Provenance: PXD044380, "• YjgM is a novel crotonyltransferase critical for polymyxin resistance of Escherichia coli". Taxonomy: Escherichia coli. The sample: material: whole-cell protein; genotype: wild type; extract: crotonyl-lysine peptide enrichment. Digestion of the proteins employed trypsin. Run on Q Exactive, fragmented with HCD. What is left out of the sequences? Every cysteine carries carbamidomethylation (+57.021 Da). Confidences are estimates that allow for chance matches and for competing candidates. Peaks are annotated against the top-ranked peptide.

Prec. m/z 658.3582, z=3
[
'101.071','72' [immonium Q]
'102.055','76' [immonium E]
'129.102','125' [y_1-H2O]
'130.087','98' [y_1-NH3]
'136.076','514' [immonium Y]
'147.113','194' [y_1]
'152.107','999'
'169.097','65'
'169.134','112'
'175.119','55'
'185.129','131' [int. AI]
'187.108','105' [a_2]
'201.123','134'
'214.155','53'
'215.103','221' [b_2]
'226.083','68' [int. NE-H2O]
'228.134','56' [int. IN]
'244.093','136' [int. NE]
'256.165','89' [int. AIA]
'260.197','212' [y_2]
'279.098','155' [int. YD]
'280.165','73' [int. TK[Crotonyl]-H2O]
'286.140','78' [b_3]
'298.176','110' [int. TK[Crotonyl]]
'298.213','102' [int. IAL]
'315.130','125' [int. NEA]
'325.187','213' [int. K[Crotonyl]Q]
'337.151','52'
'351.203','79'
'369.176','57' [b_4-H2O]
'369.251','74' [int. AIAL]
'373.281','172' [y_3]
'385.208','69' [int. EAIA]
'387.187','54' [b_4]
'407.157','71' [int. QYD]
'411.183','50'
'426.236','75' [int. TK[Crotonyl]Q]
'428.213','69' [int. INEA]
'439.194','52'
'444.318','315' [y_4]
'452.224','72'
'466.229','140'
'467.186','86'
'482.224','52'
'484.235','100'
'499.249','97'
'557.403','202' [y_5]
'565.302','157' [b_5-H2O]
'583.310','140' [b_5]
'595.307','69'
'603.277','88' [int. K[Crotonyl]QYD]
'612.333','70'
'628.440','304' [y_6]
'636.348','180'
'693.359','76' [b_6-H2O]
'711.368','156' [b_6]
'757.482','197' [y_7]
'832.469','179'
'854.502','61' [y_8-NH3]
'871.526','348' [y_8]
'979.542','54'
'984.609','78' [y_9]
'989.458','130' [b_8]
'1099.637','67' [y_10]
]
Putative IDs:
  VDATK[Crotonyl]QYDINEAIALLK (0.99)
Theoretical neutral mass: 1972.0517 Da
Bonds covered: 15 of 16
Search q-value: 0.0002
Source protein: Large ribosomal subunit protein uL1 (rplA, P0A7L2)
Residues: 15-31
Species: Escherichia coli